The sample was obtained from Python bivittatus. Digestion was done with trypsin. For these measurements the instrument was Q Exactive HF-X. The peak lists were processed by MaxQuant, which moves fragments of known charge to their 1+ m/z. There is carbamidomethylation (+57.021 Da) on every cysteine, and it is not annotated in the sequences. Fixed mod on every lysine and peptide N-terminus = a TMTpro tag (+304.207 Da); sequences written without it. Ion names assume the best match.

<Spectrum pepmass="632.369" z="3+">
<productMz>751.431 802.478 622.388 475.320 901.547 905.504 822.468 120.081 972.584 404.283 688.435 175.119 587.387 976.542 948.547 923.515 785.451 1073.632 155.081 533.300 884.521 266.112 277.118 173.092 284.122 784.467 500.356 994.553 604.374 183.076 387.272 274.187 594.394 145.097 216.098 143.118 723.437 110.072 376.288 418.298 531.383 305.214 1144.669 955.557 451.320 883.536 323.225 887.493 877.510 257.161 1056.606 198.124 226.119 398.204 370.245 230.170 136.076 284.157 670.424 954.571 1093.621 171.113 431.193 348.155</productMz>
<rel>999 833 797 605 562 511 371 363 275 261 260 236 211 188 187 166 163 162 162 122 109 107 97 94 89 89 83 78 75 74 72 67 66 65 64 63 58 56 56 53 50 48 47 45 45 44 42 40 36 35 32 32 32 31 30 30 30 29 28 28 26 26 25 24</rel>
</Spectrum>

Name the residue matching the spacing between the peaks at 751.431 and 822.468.
The observed gap, 71.037, agrees with the residue mass of alanine (A), 71.037.

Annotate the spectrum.
* 120.081 = immonium F
* 143.118 = internal AV-CO
* 145.097 = internal AT-CO
* 155.081 = internal AT-H2O
* 171.113 = internal AV
* 173.092 = internal AT
* 175.119 = y1
* 216.098 = internal NT
* 257.161 = y2-NH3
* 274.187 = y2
* 277.118 = internal FE
* 305.214 = tag ion
* 348.155 = internal AFE
* 370.245 = y3-NH3
* 376.288 = a1
* 387.272 = y3
* 404.283 = b1
* 475.320 = b2
* 500.356 = y4
* 587.387 = y5
* 594.394 = a3
* 604.374 = b3-H2O
* 622.388 = b3
* 670.424 = y6-H2O
* 688.435 = y6
* 723.437 = a4
* 751.431 = b4
* 784.467 = y7-H2O
* 785.451 = y7-NH3
* 802.478 = y7
* 822.468 = b5
* 883.536 = y8-H2O
* 884.521 = y8-NH3
* 901.547 = y8
* 905.504 = b6-H2O
* 923.515 = b6
* 954.571 = y9-H2O
* 955.557 = y9-NH3
* 972.584 = y9
* 976.542 = b7-H2O
* 994.553 = b7
* 1056.606 = y10-NH3
* 1073.632 = y10
* 1093.621 = b8
* 1144.669 = y11

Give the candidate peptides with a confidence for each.
VAFEATAVNTSLLVR
Reliability: high

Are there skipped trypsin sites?
Count: 0.

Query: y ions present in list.
y1, y2, y3, y4, y5, y6, y7, y8, y9, y10 and y11.

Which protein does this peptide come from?
Titin (TTN, A0A9F5I8Y1), residues 19323 to 19337.